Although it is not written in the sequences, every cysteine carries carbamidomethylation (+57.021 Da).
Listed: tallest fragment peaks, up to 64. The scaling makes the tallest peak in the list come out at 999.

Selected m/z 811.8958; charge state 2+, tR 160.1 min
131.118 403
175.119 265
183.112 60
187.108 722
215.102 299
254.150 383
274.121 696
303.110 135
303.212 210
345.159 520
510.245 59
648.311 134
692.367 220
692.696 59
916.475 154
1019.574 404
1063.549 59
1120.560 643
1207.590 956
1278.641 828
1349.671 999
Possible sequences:
- LCAASGFEQLELER - firm, 99%
Modifications: only the fixed ones; Calculated monoisotopic mass: 1621.7770 Da; Matched intensity: 64%; Backbone bonds with an ion: 7 of 13; Species: Pseudomonas putida; Stretches of unproven order: L1-C2, E8-E13
Peak labels: y1 175.119, b2 274.121, int CAA 303.110, b3 345.159, y7 916.475, y8 1063.549, y9 1120.560, y10 1207.590, y11 1278.641, y12 1349.671

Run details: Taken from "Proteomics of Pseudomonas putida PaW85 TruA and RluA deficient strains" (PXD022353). Source species: Pseudomonas putida KT2440. Protein digestion was performed with trypsin. Instrument for these spectra: LTQ Orbitrap XL.